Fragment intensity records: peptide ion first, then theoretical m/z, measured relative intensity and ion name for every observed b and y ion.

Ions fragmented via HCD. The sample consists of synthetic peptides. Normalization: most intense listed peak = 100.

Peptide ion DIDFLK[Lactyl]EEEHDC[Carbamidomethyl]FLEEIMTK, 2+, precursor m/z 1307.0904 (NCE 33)
```text
#1 147.113,27 = y1
#2 229.118,41 = b2
#3 248.160,55 = y2
#4 344.145,100 = b3
#5 379.201,55 = y3
#6 491.214,45 = b4
#7 492.285,24 = y4
#8 604.298,20 = b5
#9 621.328,15 = y5
#10 750.370,16 = y6
#11 804.414,13 = b6
#12 863.454,8 = y7
#13 1328.600,8 = b10
#14 1443.627,7 = b11
```

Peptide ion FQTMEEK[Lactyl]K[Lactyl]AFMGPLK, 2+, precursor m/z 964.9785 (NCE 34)
```text
#1 147.113,30 = y1
#2 260.197,11 = y2
#3 276.134,100 = b2
#4 357.250,41 = y3
#5 377.182,39 = b3
#6 414.271,88 = y4
#7 545.312,54 = y5
#8 692.380,53 = y6
#9 763.417,50 = y7
#10 963.533,40 = y8
#11 1163.649,18 = y9
#12 1292.692,19 = y10
#13 1421.734,17 = y11
#14 1552.775,6 = y12
#15 1653.823,10 = y13
```

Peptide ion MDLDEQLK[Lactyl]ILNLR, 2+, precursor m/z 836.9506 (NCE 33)
```text
#1 175.119,28 = y1
#2 247.075,63 = b2
#3 288.203,19 = y2
#4 360.159,13 = b3
#5 402.246,47 = y3
#6 475.186,17 = b4
#7 515.330,63 = y4
#8 604.228,8 = b5
#9 628.414,71 = y5
#10 732.287,6 = b6
#11 828.530,100 = y6
#12 845.371,6 = b7
#13 941.614,72 = y7
#14 1045.487,2 = b8
#15 1069.673,54 = y8
#16 1198.715,39 = y9
#17 1313.742,46 = y10
#18 1426.826,7 = y11
#19 1541.853,6 = y12
```

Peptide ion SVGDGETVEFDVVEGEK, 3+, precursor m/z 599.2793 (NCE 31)
```text
#1 147.113,40 = y1
#2 187.108,57 = b2
#3 244.129,10 = b3
#4 276.155,3 = y2
#5 281.148,8 = y5²⁺
#6 330.682,7 = y6²⁺
#7 333.177,38 = y3
#8 359.156,9 = b4
#9 388.195,6 = y7²⁺
#10 416.178,5 = b5
#11 461.729,1 = y8²⁺
#12 462.219,51 = y4
#13 545.220,28 = b6
#14 561.288,100 = y5
#15 646.268,11 = b7
#16 660.356,35 = y6
#17 745.336,6 = b8
#18 775.383,91 = y7
#19 874.379,8 = b9
#20 922.452,64 = y8
#21 1051.494,43 = y9
#22 1136.474,6 = b11
#23 1150.563,9 = y10
#24 1251.610,7 = y11
#25 1463.654,2 = b14
```

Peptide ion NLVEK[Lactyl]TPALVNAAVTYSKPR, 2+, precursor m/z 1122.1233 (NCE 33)
```text
#1 175.119,5 = y1
#2 228.134,25 = b2
#3 272.172,8 = y2
#4 327.203,17 = b3
#5 456.245,9 = b4
#6 487.299,5 = y4
#7 650.362,4 = y5
#8 656.361,4 = b5
#9 751.410,8 = y6
#10 757.409,4 = b6
#11 850.478,5 = y7
#12 921.515,6 = y8
#13 992.552,6 = y9
#14 1106.595,17 = y10
#15 1205.664,17 = y11
#16 1318.748,6 = y12
#17 1389.785,4 = y13
#18 1486.838,100 = y14
#19 1587.885,24 = y15
#20 1788.001,6 = y16
#21 1917.044,6 = y17
```

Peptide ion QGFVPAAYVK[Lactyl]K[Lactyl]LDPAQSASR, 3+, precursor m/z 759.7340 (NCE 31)
```text
#1 175.119,19 = y1
#2 186.087,27 = b2
#3 262.151,19 = y2
#4 333.156,47 = b3
#5 358.688,15 = y7²⁺
#6 416.201,21 = y8²⁺
#7 420.220,3 = y4
#8 432.224,8 = b4
#9 529.277,7 = b5
#10 619.316,16 = y6
#11 671.351,7 = b7
#12 672.859,22 = y11²⁺
#13 716.369,100 = y7
#14 831.396,27 = y8
#15 834.414,18 = b8
#16 933.483,51 = b9
#17 944.480,27 = y9
#18 1046.557,4 = y18²⁺
#19 1133.599,9 = b10
#20 1144.596,29 = y10
#21 1344.712,18 = y11
```

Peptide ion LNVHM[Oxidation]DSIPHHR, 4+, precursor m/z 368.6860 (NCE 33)
```text
#1 156.593,2 = y2²⁺
#2 175.119,34 = y1
#3 225.122,16 = y3²⁺
#4 228.134,3 = b2
#5 273.648,39 = y4²⁺
#6 306.152,3 = b5²⁺
#7 312.178,34 = y2
#8 373.706,2 = y6²⁺
#9 382.514,1 = y9³⁺
#10 431.220,1 = y7²⁺
#11 433.208,1 = b11³⁺
#12 449.237,31 = y3
#13 504.738,1 = y8²⁺
#14 546.290,100 = y4
#15 573.267,1 = y9²⁺
#16 659.374,2 = y5
#17 746.406,7 = y6
#18 813.356,2 = b7
#19 861.433,8 = y7
#20 926.440,1 = b8
```

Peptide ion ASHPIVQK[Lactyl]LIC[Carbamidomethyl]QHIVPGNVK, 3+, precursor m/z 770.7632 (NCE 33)
```text
#1 147.113,17 = y1
#2 246.181,8 = y2
#3 296.135,53 = b3
#4 360.224,4 = y3
#5 417.246,4 = y4
#6 432.259,6 = y8²⁺
#7 467.261,16 = b8²⁺
#8 506.272,5 = b5
#9 514.298,100 = y5
#10 523.803,4 = b9²⁺
#11 613.367,29 = y6
#12 726.451,12 = y7
#13 733.399,6 = b7
#14 863.510,12 = y8
#15 933.515,9 = b8
#16 1046.599,10 = b9
#17 1159.683,6 = b10
```

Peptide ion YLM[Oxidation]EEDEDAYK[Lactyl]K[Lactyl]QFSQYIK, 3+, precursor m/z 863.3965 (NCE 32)
```text
#1 147.113,100 = y1
#2 260.197,38 = y2
#3 277.155,8 = b2
#4 319.679,4 = y5²⁺
#5 393.213,2 = y6²⁺
#6 423.260,41 = y3
#7 424.190,20 = b3
#8 457.243,5 = y7²⁺
#9 551.319,21 = y4
#10 553.233,7 = b4
#11 557.301,4 = y8²⁺
#12 638.351,62 = y5
#13 657.359,22 = y9²⁺
#14 682.275,12 = b5
#15 738.890,11 = y10²⁺
#16 785.419,58 = y6
#17 797.302,4 = b6
#18 838.356,6 = b12²⁺
#19 896.444,27 = y13²⁺
#20 913.478,71 = y7
#21 926.345,13 = b7
#22 1041.372,18 = b8
#23 1112.409,21 = b9
#24 1113.594,66 = y8
#25 1275.472,14 = b10
#26 1313.710,42 = y9
#27 1475.588,3 = b11
#28 1476.773,5 = y10
#29 1675.704,1 = b12
```

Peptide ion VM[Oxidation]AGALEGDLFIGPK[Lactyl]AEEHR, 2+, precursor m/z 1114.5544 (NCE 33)
```text
#1 175.119,37 = y1
#2 247.111,17 = b2
#3 312.178,32 = y2
#4 318.148,7 = b3
#5 375.170,12 = b4
#6 441.220,12 = y3
#7 446.207,14 = b5
#8 559.291,5 = b6
#9 570.263,9 = y4
#10 641.300,10 = y5
#11 688.333,5 = b7
#12 841.416,2 = y6
#13 860.382,4 = b9
#14 938.469,25 = y7
#15 995.490,100 = y8
#16 1108.575,35 = y9
#17 1255.643,47 = y10
#18 1368.727,31 = y11
#19 1483.754,10 = y12
#20 1540.775,40 = y13
#21 1669.818,22 = y14
#22 1782.902,12 = y15
#23 1853.939,3 = y16
#24 1910.961,4 = y17
#25 1981.998,5 = y18
```

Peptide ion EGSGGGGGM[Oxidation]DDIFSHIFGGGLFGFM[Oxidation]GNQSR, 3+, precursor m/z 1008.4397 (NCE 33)
```text
#1 175.119,49 = y1
#2 187.071,32 = b2
#3 262.151,21 = y2
#4 388.146,20 = b5
#5 390.210,17 = y3
#6 530.237,13 = y9²⁺
#7 561.274,65 = y5
#8 708.309,33 = y6
#9 855.378,36 = y7
#10 912.399,100 = y8
#11 1044.510,17 = y19²⁺
#12 1059.468,58 = y9
#13 1159.537,21 = y21²⁺
#14 1229.573,25 = y11
#15 1286.595,31 = y12
#16 1343.616,73 = y13
#17 1490.685,83 = y14
#18 1603.769,14 = y15
```

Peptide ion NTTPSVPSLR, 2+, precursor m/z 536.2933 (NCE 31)
```text
#1 175.119,28 = y1
#2 216.098,49 = b2
#3 288.203,3 = y2
#4 317.146,4 = b3
#5 375.235,1 = y3
#6 378.224,19 = y7²⁺
#7 428.748,5 = y8²⁺
#8 472.288,49 = y4
#9 501.230,2 = b5
#10 571.356,7 = y5
#11 658.388,14 = y6
#12 697.352,11 = b7
#13 755.441,100 = y7
#14 856.489,17 = y8
#15 957.536,1 = y9
```

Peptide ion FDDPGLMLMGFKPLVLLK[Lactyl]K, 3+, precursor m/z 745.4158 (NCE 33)
```text
#1 147.113,41 = y1
#2 263.103,64 = b2
#3 347.229,65 = y2
#4 378.130,32 = b3
#5 460.313,25 = y3
#6 573.397,18 = y4
#7 795.480,29 = y13²⁺
#8 880.532,35 = y15²⁺
#9 882.602,100 = y7
#10 929.059,67 = y16²⁺
#11 1214.787,39 = y10
#12 1345.828,33 = y11
#13 1458.912,22 = y12
```

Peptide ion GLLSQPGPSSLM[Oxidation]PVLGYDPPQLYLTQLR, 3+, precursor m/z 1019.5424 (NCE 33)
```text
#1 171.113,4 = b2
#2 175.119,6 = y1
#3 284.197,6 = b3
#4 288.203,3 = y2
#5 371.229,3 = b4
#6 416.262,4 = y3
#7 499.287,5 = b5
#8 517.309,9 = y4
#9 517.803,1 = y8²⁺
#10 566.330,13 = y9²⁺
#11 596.340,1 = b6
#12 614.856,91 = y10²⁺
#13 630.393,9 = y5
#14 653.362,1 = b7
#15 793.457,16 = y6
#16 837.446,1 = b9
#17 906.541,11 = y7
#18 924.479,1 = b10
#19 937.015,1 = y16²⁺
#20 1034.599,6 = y8
#21 1037.563,7 = b11
#22 1131.652,25 = y9
#23 1228.705,100 = y10
#24 1343.732,13 = y11
#25 1506.795,3 = y12
#26 1563.817,8 = y13
#27 1676.901,2 = y14
#28 1873.022,2 = y16
```